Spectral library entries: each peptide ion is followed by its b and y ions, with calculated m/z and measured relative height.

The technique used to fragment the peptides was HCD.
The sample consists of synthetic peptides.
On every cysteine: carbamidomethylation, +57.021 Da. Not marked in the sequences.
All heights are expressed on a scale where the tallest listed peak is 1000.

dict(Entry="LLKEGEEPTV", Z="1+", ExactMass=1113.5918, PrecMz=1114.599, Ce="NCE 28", ms2={316.187: (150, "y3"), 355.270: (40, "b3"), 484.313: (190, "b4"), 541.334: (50, "b5"), 670.377: (220, "b6"), 760.336: (70, "y7"), 799.420: (1000, "b7"), 888.431: (160, "y8"), 896.472: (70, "b8"), 997.520: (90, "b9")})

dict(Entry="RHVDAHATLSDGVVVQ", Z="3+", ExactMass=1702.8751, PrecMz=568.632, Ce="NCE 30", ms2={147.076: (640, "y1"), 246.145: (320, "y2"), 345.213: (10, "y3"), 358.683: (20, "b6++"), 394.202: (30, "b7++"), 444.725: (80, "b8++"), 501.267: (70, "b9++"), 508.263: (70, "b4"), 544.783: (50, "b10++"), 563.299: (30, "y11++"), 579.300: (20, "b5"), 602.297: (150, "b11++"), 630.808: (1000, "b12++"), 680.342: (710, "b13++"), 716.359: (70, "b6"), 729.876: (270, "b14++"), 787.396: (40, "b7"), 888.443: (30, "b8"), 1001.528: (20, "b9"), 1260.608: (10, "b12")})

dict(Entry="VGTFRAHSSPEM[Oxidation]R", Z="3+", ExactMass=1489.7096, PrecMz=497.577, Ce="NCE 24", ms2={157.097: (70, "b2"), 175.119: (20, "y1"), 258.145: (20, "b3"), 274.628: (120, "y4++"), 318.145: (20, "y5++"), 322.154: (70, "y2"), 361.661: (20, "y6++"), 385.209: (270, "b7++"), 428.725: (190, "b8++"), 430.190: (20, "y7++"), 451.197: (10, "y3"), 465.709: (10, "y8++"), 472.241: (200, "b9++"), 543.759: (20, "y9++"), 548.250: (270, "y4"), 585.289: (110, "b11++"), 617.293: (120, "y10++"), 632.352: (20, "b6"), 635.282: (120, "y5"), 658.806: (30, "b12++"), 667.817: (350, "y11++"), 696.328: (1000, "y12++"), 722.314: (190, "y6"), 769.410: (80, "b7"), 943.474: (20, "b9")})

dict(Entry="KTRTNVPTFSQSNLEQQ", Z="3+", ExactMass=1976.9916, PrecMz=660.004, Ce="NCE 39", ms2={147.076: (1000, "y1"), 230.150: (11, "b2"), 275.135: (118, "y2"), 301.174: (21, "b5++"), 350.709: (75, "b6++"), 386.251: (43, "b3"), 399.235: (43, "b7++"), 449.759: (108, "b8++"), 487.299: (21, "b4"), 517.262: (21, "y4"), 523.293: (118, "b9++"), 566.809: (108, "b10++"), 601.342: (237, "b5"), 630.838: (86, "b11++"), 674.354: (75, "b12++"), 700.410: (452, "b6"), 731.376: (108, "b13++"), 787.918: (54, "b14++"), 797.463: (11, "b7"), 898.510: (75, "b8"), 1045.579: (108, "b9"), 1132.611: (43, "b10")})

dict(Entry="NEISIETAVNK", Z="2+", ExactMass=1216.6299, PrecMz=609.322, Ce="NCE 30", ms2={147.113: (280, "y1"), 244.093: (710, "b2"), 261.156: (90, "y2"), 357.177: (750, "b3"), 552.301: (100, "y10++"), 858.420: (480, "b8"), 861.468: (1000, "y8"), 974.552: (540, "y9"), 1071.532: (70, "b10")})

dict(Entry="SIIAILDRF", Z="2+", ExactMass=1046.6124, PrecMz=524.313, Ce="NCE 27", ms2={166.086: (30, "y1"), 201.123: (610, "b2"), 314.207: (310, "b3"), 322.187: (70, "y2"), 332.195: (50, "y5++"), 385.245: (270, "b4"), 424.255: (140, "y7++"), 437.214: (190, "y3"), 498.329: (50, "b5"), 550.298: (540, "y4"), 663.382: (670, "y5"), 734.420: (1000, "y6"), 847.504: (750, "y7"), 882.541: (30, "b8")})

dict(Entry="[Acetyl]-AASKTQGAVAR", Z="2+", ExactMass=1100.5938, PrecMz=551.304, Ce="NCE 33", ms2={175.119: (100, "y1"), 185.092: (220, "b2"), 246.156: (50, "y2"), 272.124: (110, "b3"), 345.224: (40, "y3"), 400.219: (30, "b4"), 415.746: (170, "y8++"), 459.262: (180, "y9++"), 473.283: (280, "y5"), 494.780: (190, "y10++"), 501.267: (70, "b5"), 601.342: (320, "y6"), 629.325: (20, "b6"), 702.389: (1000, "y7"), 830.484: (180, "y8"), 917.516: (160, "y9"), 988.553: (30, "y10")})